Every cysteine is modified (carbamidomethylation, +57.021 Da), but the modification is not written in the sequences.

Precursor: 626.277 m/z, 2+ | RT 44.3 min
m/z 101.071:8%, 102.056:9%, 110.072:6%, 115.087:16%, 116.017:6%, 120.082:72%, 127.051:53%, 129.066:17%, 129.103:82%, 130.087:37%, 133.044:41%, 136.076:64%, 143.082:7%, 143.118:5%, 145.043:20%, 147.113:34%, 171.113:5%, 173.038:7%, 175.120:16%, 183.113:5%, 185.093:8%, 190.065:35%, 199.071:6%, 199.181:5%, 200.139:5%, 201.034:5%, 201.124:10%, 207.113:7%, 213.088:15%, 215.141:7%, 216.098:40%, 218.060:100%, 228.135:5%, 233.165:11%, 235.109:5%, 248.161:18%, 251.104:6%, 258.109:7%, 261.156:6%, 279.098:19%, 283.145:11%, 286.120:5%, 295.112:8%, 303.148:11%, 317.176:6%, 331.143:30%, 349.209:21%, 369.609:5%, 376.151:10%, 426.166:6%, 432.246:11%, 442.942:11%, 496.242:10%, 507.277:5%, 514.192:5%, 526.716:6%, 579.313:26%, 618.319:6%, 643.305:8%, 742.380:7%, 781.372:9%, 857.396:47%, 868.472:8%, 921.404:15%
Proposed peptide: CGIDYFM[Oxidation]TTK
Certainty: very strong, 99%
Modified residues: oxidation on M7
Chemical formula: C54H82N12O18S2
Theoretical neutral mass: 1250.5311 Da
Residues the ladder does not order: C1-G2, D4-F6
Annotation: 120.082: immonium F | 129.103: y1-H2O+ | 130.087: y1-NH3+ | 133.044: a1+ | 136.076: immonium Y | 143.118: int GI-CO | 147.113: y1+ | 171.113: int GI | 190.065: a2+ | 218.060: b2+ | 248.161: y2+ | 251.104: int DY-CO | 279.098: int DY | 295.112: int FM[Oxidation] | 303.148: a3+ | 331.143: b3+ | 349.209: y3+ | 426.166: int DYF | 432.246: y4-CH4SO+ | 496.242: y4+ | 579.313: y5-CH4SO+ | 742.380: y6-CH4SO+ | 921.404: y7+

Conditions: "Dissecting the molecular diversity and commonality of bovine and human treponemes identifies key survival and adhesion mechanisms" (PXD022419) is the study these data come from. Sample conditions: material: cell pellet. Proteins were cut into peptides with trypsin. Source instrument: Q Exactive.